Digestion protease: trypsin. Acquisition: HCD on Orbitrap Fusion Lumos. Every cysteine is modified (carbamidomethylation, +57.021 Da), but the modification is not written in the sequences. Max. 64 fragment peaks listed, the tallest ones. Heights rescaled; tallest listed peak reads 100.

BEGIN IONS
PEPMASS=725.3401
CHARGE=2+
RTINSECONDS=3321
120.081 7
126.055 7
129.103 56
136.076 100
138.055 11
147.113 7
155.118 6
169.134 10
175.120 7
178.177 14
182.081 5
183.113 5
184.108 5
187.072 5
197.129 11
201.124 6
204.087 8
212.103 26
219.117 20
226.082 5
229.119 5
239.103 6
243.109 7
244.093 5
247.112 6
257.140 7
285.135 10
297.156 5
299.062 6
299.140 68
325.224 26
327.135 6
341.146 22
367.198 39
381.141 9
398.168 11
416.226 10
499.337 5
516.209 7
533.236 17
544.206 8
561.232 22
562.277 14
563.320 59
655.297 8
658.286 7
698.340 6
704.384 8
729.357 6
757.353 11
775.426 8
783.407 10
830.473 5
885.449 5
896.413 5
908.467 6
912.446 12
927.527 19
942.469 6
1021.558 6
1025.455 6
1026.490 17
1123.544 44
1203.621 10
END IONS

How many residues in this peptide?
Residue count: 12.

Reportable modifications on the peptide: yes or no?
Modifications to report: none.

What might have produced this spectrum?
{"YYPNEGYPVKGY": "99%"}

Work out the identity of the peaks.
182.081 = y1 +Y, 239.103 = y2 +G, 367.198 = y3 +K, 563.320 = y5 +PV, 783.407 = y7 +GY, 912.446 = y8 +E, 1026.490 = y9 +N, 1123.544 = y10 +P, 562.277 = y10++, 327.135 = b2 +YY, 299.140 = a2, 169.134 = PV-CO internal, 184.108 = PN-CO internal, 187.072 = EG internal, 197.129 = PV internal, 212.103 = PN internal, 226.082 = NE-H2O internal, 244.093 = NE internal, 325.224 = PVK internal, 341.146 = PNE internal, 398.168 = PNEG internal, 561.232 = PNEGY internal, 658.286 = PNEGYP internal, 136.076 = imm Y

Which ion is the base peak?
m/z 136.076: imm Y, the immonium ion of tyrosine.

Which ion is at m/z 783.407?
What appears at m/z 783.407 is y7, namely the last 7 residues (GYPVKGY), charge 1+.